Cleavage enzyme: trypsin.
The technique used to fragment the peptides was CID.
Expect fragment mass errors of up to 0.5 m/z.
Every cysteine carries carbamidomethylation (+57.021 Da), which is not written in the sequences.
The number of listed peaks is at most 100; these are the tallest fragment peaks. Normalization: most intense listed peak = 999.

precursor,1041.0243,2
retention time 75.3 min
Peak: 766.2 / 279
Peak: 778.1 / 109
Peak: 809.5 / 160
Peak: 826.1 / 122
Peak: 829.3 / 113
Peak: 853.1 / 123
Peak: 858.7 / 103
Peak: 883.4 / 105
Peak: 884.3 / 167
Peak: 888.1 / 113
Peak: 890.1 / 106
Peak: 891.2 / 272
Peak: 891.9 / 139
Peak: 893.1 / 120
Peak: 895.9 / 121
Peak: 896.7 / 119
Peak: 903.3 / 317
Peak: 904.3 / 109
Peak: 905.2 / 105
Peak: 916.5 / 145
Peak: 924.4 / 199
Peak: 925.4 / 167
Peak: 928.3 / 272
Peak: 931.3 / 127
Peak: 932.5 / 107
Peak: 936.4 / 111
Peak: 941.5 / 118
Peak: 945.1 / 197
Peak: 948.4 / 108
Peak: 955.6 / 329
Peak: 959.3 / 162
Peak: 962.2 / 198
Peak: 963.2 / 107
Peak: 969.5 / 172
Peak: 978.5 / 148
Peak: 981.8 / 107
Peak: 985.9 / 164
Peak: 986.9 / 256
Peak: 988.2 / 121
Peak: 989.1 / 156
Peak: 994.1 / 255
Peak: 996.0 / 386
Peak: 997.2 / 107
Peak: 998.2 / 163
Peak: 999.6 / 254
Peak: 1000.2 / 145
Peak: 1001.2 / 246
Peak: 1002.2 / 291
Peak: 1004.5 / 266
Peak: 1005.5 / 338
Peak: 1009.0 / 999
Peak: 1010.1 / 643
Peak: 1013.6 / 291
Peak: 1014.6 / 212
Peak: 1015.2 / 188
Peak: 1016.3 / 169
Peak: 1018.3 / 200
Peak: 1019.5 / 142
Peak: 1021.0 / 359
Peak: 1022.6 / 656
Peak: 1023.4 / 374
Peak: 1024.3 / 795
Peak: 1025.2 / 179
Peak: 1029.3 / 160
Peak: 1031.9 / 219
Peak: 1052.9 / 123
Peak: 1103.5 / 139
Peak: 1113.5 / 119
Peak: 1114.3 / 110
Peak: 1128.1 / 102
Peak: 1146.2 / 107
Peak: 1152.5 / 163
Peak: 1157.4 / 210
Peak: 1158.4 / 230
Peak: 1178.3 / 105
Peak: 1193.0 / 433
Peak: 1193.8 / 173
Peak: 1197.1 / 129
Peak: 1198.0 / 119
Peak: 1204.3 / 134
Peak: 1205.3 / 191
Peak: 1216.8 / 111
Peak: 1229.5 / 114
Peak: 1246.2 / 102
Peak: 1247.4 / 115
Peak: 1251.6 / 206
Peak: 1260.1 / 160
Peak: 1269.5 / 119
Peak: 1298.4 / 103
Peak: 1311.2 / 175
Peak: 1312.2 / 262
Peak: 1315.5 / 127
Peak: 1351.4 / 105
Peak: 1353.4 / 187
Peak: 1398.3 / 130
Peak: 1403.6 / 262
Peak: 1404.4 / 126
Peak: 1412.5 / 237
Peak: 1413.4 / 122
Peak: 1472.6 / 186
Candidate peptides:
1. FGIVEALM[Oxidation]TTVHSMTATQK | probable, 90%
Modifications: oxidation on M8
Calculated mass: 2080.0333 Da
Error: +0.4 ppm
Bonds covered: 6 of 18
Peak assignments:
766.2 → y7
903.3 → y8
1002.2 → y9
1103.5 → y10
1204.3 → y11
1351.4 → y12
978.5 → b9
1178.3 → b11
1315.5 → b12
1031.9 → precursor-H2O^2
904.3 → y8 M+1